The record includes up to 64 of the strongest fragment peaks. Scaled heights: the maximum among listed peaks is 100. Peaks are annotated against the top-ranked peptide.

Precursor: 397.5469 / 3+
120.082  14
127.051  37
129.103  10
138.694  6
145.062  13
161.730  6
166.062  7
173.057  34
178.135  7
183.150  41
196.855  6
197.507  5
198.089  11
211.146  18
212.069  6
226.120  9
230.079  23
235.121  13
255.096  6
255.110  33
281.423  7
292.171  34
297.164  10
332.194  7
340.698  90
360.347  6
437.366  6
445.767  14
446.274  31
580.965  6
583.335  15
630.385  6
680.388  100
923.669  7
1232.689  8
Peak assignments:
- a2, 145.062
- b2, 173.057
- PL-CO internal, 183.150
- PL internal, 211.146
- b3-H2O, 212.069
- GAP internal, 226.120
- b3, 230.079
- PH internal, 235.121
- y5(2+), 292.171
- y6(2+), 340.698
- y8(2+), 445.767
- y4, 446.274
- y5, 583.335
- y6, 680.388
Possible sequences:
1. GDGAPLPHASLR	secure, 99%
Modifications: none | Chemical formula: C51H83N17O16 | Theoretical neutral mass: 1189.6204 Da | Error: -1.3 ppm | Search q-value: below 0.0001 | Source protein: Dynactin subunit 1 (LOC113492373, A0A7E5VBP3) | Residues: 872-883 | Protein's organism: Trichoplusia ni | Neutral mass: 1189.619 Da | Order not shown by the fragments: G1-D2, P5-L6, A9-R12

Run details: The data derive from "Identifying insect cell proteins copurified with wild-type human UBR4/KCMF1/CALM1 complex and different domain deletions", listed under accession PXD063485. The biological source of the sample is Trichoplusia ni. The sample: strain: High Five cells; material: purified recombinant human UBR4/KCMF1/CALM1 complex with copurified insect proteins; extract: HisTrap affinity and size-exclusion purification. Peptides were generated by digestion with trypsin. Spectra were recorded on Orbitrap Exploris 480 using HCD fragmentation.